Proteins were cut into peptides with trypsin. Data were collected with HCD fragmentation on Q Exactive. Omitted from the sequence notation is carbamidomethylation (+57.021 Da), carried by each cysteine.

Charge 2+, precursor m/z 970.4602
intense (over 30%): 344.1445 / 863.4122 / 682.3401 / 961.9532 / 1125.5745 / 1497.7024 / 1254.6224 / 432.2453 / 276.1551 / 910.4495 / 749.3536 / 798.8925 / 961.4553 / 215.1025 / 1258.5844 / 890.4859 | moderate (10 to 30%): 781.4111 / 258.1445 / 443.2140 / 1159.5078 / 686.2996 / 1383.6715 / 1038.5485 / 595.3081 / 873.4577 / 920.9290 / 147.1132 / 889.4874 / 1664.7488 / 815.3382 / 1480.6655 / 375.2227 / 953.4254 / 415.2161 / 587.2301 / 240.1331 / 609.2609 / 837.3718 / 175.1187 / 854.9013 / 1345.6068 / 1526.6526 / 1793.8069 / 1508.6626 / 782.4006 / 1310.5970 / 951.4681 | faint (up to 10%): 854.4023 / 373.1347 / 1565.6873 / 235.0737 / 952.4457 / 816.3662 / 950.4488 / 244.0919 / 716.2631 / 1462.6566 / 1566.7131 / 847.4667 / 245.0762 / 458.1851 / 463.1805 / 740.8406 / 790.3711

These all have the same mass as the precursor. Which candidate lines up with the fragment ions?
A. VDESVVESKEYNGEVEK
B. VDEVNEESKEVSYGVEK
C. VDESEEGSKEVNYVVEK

B, which is VDEVNEESKEVSYGVEK.

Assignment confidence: confident, 99%
Matched peaks: 147.1132 [y1]; 276.1551 [y2]; 375.2227 [y3]; 432.2453 [y4]; 595.3081 [y5]; 682.3401 [y6]; 781.4111 [y7]; 910.4495 [y8]; 1038.5485 [y9]; 1125.5745 [y10]; 1254.6224 [y11]; 1383.6715 [y12]; 1497.7024 [y13]; 749.3536 [y13²⁺]; 798.8925 [y14²⁺]; 863.4122 [y15²⁺]; 920.9290 [y16²⁺]; 215.1025 [b2]; 344.1445 [b3]; 443.2140 [b4]; 686.2996 [b6]; 815.3382 [b7]; 1159.5078 [b10]; 1258.5844 [b11]; 1345.6068 [b12]; 1508.6626 [b13]; 1565.6873 [b14]; 1664.7488 [b15]; 1793.8069 [b16]; 258.1445 [y2-H2O]; 415.2161 [y4-NH3]; 1480.6655 [y13-NH3]; 740.8406 [y13-NH3²⁺]; 790.3711 [y14-NH3²⁺]; 854.4023 [y15-H2O²⁺]; 854.9013 [y15-NH3²⁺]; 961.4553 [p-H2O²⁺]; 961.9532 [p-NH3²⁺]; 244.0919 [internal-NE]; 245.0762 [internal-DE]; 373.1347 [internal-NEE]; 458.1851 [internal-DEVN]